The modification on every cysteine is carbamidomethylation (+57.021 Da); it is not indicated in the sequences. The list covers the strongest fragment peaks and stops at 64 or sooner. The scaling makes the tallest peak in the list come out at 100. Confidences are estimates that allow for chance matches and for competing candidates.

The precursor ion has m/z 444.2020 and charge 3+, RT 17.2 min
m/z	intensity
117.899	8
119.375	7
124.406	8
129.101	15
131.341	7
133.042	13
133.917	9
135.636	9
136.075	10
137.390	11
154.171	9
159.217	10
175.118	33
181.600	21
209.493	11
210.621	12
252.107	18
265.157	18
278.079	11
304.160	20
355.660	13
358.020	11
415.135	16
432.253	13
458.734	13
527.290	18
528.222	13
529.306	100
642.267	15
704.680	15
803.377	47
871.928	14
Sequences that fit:
1. HNM(diox)LGGCPKER - 90%
Mods: dioxidation on M3
Monoisotopic mass: 1329.5918 Da
Share of listed intensity explained: 60%
Backbone bonds with an ion: 8 of 10
Taxon: Schistosoma japonicum
Observed mass: 1329.584 Da
Stretches of unproven order: H1-N2
Interpreted peaks:
529.306,y_4
803.377,y_7
175.118,y_1
304.160,y_2
265.157,y_4^2
252.107,b_2
415.135,b_3
642.267,b_6
528.222,b_4
432.253,y_3
133.042,imm. C(cam)
458.734,y_8^2
278.079,internal NM(diox)

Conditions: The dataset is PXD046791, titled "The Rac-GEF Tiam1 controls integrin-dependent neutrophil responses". Sample origin: Mus musculus. Sample conditions: material: neutrophils; treatment: fMLP; bait GST-Rac1-G15A; extract: GST-Rac1-G15A pull-down, high-pH reversed-phase fractions. The digesting enzyme was trypsin. Measured on Orbitrap Fusion Lumos (HCD).